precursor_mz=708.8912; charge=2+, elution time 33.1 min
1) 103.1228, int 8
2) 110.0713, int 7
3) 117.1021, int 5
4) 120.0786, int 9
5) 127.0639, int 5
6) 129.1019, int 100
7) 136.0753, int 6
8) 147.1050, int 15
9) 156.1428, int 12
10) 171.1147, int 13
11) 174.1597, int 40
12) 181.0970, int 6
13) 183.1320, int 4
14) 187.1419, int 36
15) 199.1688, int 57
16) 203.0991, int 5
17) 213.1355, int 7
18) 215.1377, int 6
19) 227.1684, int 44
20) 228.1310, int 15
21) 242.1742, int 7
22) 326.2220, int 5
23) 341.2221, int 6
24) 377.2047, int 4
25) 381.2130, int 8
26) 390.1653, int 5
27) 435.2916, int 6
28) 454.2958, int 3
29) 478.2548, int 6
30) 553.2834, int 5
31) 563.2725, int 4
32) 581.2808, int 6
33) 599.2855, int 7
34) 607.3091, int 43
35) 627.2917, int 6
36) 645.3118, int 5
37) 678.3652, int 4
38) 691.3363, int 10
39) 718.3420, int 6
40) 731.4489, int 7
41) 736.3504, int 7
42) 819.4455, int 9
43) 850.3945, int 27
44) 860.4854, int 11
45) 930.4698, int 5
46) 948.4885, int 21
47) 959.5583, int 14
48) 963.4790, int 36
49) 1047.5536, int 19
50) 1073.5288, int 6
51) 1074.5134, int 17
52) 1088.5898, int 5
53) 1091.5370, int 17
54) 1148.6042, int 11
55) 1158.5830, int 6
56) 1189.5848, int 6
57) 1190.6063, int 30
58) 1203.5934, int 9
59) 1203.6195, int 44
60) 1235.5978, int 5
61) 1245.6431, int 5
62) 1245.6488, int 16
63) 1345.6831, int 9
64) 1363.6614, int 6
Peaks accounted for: 381.2130 is y3; 607.3091 is y5; 736.3504 is y6; 850.3945 is y7; 963.4790 is y8; 1091.5370 is y9; 1190.6063 is y10; 129.1019 is y1-H2O; 718.3420 is y6-H2O; 1073.5288 is y9-H2O; 1074.5134 is y9-NH3; 390.1653 is int. PEY; 136.0753 is Y immonium
Matches:
1. IIVQLNEPEYAK, probability 99%
Elemental formula: C65H105N15O20 | Precursor mass error: +1.3 ppm | Matched intensity: 34% | Bonds covered: 7 of 11 | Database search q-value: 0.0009 | Measured neutral mass: 1415.768 Da

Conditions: The peptides come from proteins digested with trypsin.